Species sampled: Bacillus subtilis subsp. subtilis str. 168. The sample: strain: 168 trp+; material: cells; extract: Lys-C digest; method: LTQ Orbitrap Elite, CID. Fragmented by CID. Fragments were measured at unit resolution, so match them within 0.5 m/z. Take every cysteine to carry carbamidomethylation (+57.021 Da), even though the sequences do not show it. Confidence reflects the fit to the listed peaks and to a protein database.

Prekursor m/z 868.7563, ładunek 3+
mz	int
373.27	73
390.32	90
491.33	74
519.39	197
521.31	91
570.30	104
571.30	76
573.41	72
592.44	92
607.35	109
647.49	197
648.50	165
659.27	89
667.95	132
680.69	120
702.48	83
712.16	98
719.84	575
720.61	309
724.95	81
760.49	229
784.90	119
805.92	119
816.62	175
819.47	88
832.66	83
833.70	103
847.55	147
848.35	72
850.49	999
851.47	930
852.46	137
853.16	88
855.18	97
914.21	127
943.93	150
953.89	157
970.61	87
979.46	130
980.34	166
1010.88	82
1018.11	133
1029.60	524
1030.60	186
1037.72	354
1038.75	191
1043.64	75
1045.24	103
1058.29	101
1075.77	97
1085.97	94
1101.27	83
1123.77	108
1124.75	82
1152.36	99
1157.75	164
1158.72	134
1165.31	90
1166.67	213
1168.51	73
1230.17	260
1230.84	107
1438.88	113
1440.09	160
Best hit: [Carbamyl]-TIEM[Oxidation]LINYEPALQYFAEWWK
Conf.: likely, 75%
Also possible: none close
Observed mass: 2603.247 Da
Peak identities:
519.39: y3
647.49: b5
648.50: y4
667.95: b11^2
702.48: y5-17
719.84: y11^2
760.49: b6
914.21: y14-18^2
943.93: b15^2
979.46: b16^2 or y15^2
1029.60: y7
1030.60: y7 13C
1037.72: b8
1038.75: b8 13C
1043.64: b17^2
1157.75: y8
1158.72: y8 13C
1166.67: b9
1230.84: y19^2
1438.88: y11